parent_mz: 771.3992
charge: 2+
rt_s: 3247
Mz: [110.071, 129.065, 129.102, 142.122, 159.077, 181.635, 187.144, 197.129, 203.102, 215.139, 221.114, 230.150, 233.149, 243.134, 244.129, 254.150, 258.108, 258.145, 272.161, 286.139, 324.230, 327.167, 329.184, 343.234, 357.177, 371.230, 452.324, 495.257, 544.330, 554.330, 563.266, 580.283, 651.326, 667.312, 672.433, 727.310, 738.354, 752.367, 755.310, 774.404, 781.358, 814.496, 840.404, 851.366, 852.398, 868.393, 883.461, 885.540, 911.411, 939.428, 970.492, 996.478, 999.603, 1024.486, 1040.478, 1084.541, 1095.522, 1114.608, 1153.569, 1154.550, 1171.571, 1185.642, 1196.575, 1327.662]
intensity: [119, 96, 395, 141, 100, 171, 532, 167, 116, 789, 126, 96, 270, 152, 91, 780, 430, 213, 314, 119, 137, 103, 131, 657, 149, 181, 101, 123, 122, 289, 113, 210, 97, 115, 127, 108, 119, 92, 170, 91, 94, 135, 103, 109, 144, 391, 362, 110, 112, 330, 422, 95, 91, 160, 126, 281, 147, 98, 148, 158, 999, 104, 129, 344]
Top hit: ITGVSNSGGSQHLATL, 99%
Calculated mass: 1540.7845 Da; Precursor mass error: -0.4 ppm; Intensity explained: 54%; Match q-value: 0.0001; Specificity: one end was not made by the enzyme
Ions assigned: 1171.571 y12+ | 215.139 b2+ | 254.150 b3-H2O+ | 343.234 a4+ | 187.144 a2+ | 970.492 y10+ | 883.461 y9+ | 1327.662 y14+ | 272.161 b3+ | 554.330 y5+ | 1084.541 y11+ | 233.149 y2+ | 258.145 internal-TGV | 371.230 b4+ | 197.129 b2-H2O+ | 1154.550 y12-NH3+ | 1153.569 y12-H2O+ | 110.071 imm(H) | 563.266 b12++ | 159.077 internal-TG | 244.129 internal-GVS

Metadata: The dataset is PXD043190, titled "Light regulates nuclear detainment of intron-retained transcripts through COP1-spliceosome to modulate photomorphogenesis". Sample origin: Arabidopsis thaliana. Sample details: genotype: DCS3 overexpression (HA tag); treatment: immunoprecipitation bait DCS3 (HA tag). The digestion used trypsin. The mass spectrometer used was Orbitrap Fusion, with HCD as the fragmentation method.